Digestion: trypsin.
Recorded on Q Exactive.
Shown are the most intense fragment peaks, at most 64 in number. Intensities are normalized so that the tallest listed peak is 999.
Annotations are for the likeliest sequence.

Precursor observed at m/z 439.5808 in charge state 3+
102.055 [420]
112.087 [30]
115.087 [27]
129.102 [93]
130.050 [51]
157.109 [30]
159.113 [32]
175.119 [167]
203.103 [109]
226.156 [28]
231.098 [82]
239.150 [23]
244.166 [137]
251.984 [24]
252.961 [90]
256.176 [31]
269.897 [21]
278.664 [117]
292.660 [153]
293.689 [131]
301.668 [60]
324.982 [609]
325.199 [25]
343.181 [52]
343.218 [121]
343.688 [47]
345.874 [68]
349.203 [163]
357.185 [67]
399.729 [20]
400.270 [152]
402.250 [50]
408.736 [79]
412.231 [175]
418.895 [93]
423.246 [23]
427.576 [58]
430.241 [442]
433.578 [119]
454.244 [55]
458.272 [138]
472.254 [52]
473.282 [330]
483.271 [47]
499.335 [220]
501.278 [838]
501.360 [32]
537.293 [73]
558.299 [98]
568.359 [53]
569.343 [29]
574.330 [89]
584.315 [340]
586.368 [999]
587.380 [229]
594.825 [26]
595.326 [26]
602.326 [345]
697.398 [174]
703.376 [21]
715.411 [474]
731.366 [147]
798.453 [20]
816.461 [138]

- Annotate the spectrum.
  102.055 immonium E | 112.087 immonium R-17 | 129.102 y1-18 | 203.103 int TE-28 | 226.156 y2-18 | 231.098 int TE | 239.150 b2-17 | 244.166 y2 | 256.176 b2 | 292.660 b6-18^2 | 293.689 y5^2 | 301.668 b6^2 | 325.199 b3-18 | 349.203 y6-18^2 | 357.185 b7-18^2 | 399.729 y7-18^2 | 400.270 y3 | 408.736 y7^2 | 412.231 b4-18 | 430.241 b4 | 433.578 precursor-18^3 | 472.254 int ESVR | 473.282 a5 | 483.271 b5-18 | 499.335 y4 | 501.278 b5 | 537.293 b10^2 | 568.359 y5-18 | 569.343 y5-17 | 574.330 a6 | 584.315 b6-18 | 586.368 y5 | 602.326 b6 | 697.398 y6-18 | 703.376 a7 | 715.411 y6 | 731.366 b7 | 798.453 y7-18 | 816.461 y7

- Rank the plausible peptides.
  RVSSATESVRPK - 99%